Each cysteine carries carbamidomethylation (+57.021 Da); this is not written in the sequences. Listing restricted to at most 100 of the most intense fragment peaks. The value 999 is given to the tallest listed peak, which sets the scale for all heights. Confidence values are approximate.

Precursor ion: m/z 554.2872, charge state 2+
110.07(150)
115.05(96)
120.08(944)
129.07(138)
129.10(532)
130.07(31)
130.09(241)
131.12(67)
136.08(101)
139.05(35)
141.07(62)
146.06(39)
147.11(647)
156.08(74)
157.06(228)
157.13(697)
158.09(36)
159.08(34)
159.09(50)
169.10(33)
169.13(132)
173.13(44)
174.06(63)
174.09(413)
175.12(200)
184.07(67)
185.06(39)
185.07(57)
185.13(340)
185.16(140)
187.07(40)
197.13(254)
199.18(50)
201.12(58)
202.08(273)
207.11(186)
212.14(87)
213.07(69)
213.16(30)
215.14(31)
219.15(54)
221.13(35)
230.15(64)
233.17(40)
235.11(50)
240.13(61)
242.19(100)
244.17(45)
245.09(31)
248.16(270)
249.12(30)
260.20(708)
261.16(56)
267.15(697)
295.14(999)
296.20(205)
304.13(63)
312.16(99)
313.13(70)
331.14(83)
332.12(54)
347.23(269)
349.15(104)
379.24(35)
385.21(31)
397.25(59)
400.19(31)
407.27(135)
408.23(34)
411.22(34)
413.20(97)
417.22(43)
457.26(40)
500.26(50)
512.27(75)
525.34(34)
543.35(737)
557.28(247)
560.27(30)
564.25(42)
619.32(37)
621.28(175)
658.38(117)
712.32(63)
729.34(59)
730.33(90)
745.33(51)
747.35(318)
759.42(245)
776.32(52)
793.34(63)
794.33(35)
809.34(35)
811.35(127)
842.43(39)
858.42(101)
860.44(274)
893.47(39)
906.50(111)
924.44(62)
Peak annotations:
- y1 +K, 147.11
- y2 +T, 248.16
- y3 +V, 347.23
- y5 +PV, 543.35
- y6 +D, 658.38
- y7 +T, 759.42
- y8 +F, 906.50
- b2 +NS, 202.08
- b3 +F, 349.15
- y1-18, 129.10
- y1-17, 130.09
- y2-18, 230.15
- y5-18, 525.34
- b2-18, 184.07
- b2-17, 185.06
- b3-18, 331.14
- b3-17, 332.12
- a2, 174.09
- internal PVV, 296.20
- internal DPV, 312.16
- internal PVVT, 397.25
- internal DPVV, 411.22
- internal TDPV, 413.20
- immonium F, 120.08
Peptide: NSFTDPVVTK [99%]
Explained intensity: 39%
Bond coverage: 7 of 9
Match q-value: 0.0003

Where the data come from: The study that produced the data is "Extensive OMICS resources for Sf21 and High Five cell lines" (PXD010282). Species listed for the study: Spodoptera frugiperda and Trichoplusia ni. The sample: strain: Sf21; material: cells; extract: tryptic peptides, high pH reversed-phase prefractionated; method: MaxQuant Andromeda peak list, HCD FTMS. For digestion, trypsin was used. Processing: isotope clusters collapsed and converted to charge 1; other peaks left as measured.